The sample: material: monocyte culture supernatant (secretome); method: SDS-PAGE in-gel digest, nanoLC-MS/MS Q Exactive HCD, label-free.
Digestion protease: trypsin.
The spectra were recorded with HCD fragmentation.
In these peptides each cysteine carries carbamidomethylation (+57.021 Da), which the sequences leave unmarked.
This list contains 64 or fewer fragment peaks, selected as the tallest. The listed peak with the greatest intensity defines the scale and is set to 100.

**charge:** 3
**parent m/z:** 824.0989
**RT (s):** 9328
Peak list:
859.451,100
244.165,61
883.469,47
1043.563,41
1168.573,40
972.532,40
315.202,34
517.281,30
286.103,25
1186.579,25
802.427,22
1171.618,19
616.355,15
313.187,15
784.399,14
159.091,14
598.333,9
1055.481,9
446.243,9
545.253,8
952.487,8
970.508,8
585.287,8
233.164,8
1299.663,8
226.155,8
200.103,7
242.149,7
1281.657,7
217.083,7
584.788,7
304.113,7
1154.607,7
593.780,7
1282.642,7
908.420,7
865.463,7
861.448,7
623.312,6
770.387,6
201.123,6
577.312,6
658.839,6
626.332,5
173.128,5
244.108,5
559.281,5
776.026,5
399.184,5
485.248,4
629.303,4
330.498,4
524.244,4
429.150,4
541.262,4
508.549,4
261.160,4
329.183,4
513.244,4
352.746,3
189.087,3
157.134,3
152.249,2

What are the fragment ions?
159.091 Imm-W | 173.128 int. LS-CO | 189.087 int. SE-CO | 200.103 int. QA | 201.123 int. LS | 217.083 int. SE | 226.155 y2-H2O | 233.164 a2 | 242.149 int. IQ | 244.108 int. GW | 244.165 y2 | 261.160 b2 | 286.103 int. SES-H2O | 304.113 int. SES | 313.187 int. IQA | 315.202 y3 | 329.183 int. SIQ | 446.243 y4 | 485.248 a4 | 513.244 b4 | 517.281 y5 | 541.262 b10-H2O²⁺ | 584.788 b11-H2O²⁺ | 585.287 b11-NH3²⁺ | 593.780 b11²⁺ | 598.333 a5 | 616.355 y6 | 626.332 b5 | 784.399 b7 | 802.427 y7 | 859.451 y8 | 865.463 b8-H2O | 883.469 b8 | 952.487 b9-H2O | 970.508 b9 | 972.532 y9 | 1043.563 y10 | 1154.607 y11-NH3 | 1168.573 b11-H2O | 1171.618 y11 | 1186.579 b11 | 1281.657 b12-H2O | 1282.642 b12-NH3 | 1299.663 b12

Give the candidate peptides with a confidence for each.
LFN[+0.9840]HLSAVSESIQALGWVAMAPK
Match probability: 0.99

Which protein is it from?
Adenylyl cyclase-associated protein 1 (CAP1, Q01518), residues 127 to 149.

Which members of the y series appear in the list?
y2, y3, y4, y5, y6, y7, y8, y9, y10 and y11.

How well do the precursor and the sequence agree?
m/z calculated: 824.0981. Resulting error: +0.9 ppm.